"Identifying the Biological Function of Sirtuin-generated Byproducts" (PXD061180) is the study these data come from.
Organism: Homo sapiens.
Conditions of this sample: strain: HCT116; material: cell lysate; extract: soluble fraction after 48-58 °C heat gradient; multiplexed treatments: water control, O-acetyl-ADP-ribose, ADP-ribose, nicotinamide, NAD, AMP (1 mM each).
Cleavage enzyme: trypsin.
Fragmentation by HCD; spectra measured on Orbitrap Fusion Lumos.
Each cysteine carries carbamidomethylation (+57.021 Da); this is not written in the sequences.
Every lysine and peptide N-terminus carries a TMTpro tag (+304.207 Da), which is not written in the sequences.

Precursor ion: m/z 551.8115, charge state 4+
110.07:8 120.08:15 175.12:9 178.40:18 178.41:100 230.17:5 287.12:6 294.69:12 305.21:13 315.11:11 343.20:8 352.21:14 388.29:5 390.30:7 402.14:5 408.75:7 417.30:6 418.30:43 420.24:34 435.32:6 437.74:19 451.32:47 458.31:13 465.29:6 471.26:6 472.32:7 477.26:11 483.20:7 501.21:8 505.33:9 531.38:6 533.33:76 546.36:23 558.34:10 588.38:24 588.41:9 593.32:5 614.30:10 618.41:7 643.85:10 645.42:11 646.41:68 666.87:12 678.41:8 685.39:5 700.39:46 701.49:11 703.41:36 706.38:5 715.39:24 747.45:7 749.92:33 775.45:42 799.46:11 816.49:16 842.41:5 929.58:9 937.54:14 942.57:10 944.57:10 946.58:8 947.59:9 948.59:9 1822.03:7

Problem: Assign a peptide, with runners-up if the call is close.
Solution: {"DLLEPGCSVLLN[Deamidated]HK": 0.99}

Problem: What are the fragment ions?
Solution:
m/z 110.07: imm(H)
m/z 294.69: y2^2
m/z 305.21: whole tag
m/z 315.11: int PGC
m/z 352.21: y3^2
m/z 402.14: int PGCS
m/z 408.75: y4^2
m/z 420.24: b1
m/z 451.32: y1
m/z 465.29: y5^2
m/z 477.26: y10^3
m/z 501.21: int PGCSV
m/z 505.33: a2
m/z 533.33: b2
m/z 558.34: y7^2
m/z 588.38: y2
m/z 614.30: int PGCSVL
m/z 618.41: a3
m/z 646.41: b3
m/z 666.87: y9^2
m/z 685.39: y3-18
m/z 703.41: y3
m/z 706.38: y10-18^2
m/z 715.39: y10^2
m/z 747.45: a4
m/z 775.45: b4
m/z 799.46: y4-17
m/z 816.49: y4
m/z 929.58: y5

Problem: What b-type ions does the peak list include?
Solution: b1, b2, b3 and b4.